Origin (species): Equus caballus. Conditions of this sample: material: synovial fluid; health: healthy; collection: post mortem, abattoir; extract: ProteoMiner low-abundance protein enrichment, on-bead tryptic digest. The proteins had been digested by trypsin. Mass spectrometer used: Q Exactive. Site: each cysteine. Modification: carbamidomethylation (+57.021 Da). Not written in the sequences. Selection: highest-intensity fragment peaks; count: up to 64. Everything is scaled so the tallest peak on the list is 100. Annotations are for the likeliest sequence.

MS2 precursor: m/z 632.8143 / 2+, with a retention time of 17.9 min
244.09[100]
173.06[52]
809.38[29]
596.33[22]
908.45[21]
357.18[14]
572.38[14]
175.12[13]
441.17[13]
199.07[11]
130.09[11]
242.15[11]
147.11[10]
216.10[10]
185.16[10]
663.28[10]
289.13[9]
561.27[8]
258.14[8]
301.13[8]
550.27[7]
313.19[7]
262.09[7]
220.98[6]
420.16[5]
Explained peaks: {"147.11": "y1", "550.27": "y4", "809.38": "y7", "908.45": "y8", "173.06": "b2", "244.09": "b3", "357.18": "b4", "130.09": "y1-NH3", "216.10": "a3", "242.15": "int(GAL)", "258.14": "int(VGT)", "262.09": "int(TC)", "289.13": "int(CK)", "420.16": "int(GTTC)"}
Call: DGALVGTTCKDK, probability 99%
Elemental formula: C51H89N15O20S | Theoretical neutral mass: 1263.6129 Da | Precursor mass error: +0.9 ppm | Share of listed intensity explained: 71% | Backbone bonds with an ion: 6 of 11 | Neutral mass: 1263.614 Da